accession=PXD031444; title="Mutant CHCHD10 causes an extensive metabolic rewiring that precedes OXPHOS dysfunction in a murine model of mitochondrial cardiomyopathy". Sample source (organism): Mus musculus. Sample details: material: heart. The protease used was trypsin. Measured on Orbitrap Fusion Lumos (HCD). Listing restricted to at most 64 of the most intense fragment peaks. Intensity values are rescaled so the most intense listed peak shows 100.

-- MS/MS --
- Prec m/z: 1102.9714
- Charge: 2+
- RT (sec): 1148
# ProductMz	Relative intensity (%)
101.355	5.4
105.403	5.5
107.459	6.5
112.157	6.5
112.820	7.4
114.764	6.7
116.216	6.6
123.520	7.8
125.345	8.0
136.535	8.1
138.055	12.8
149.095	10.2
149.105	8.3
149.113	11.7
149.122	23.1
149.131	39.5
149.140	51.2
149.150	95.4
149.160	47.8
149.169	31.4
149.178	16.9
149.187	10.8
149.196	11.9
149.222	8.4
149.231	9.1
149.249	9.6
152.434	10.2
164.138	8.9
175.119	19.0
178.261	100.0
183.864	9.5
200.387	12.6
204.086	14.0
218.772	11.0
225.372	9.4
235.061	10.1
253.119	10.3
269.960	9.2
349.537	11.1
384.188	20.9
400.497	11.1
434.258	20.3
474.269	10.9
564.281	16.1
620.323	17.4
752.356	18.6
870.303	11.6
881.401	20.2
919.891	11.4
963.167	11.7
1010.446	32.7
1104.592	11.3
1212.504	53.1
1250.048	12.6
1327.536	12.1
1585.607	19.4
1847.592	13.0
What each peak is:
1212.504	y10
1010.446	y8
384.188	y3-NH3
434.258	b1
881.401	y7
1585.607	y13
175.119	y1
752.356	y6
620.323	b3
564.281	y4
1327.536	y11
Sequence: (+304.21)-EADEEDSDEETSYPER
Match probability: 99%
Competing matches: none found
Mods: a TMTpro tag on the N-terminus | Calculated monoisotopic mass: 2203.9202 Da | Intensity explained: 24% | Backbone bonds with an ion: 9 of 15 | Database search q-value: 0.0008 | Organism: Mus musculus | Stretches of unproven order: A2-D3, S7-D8, T11-S12, Y13-E15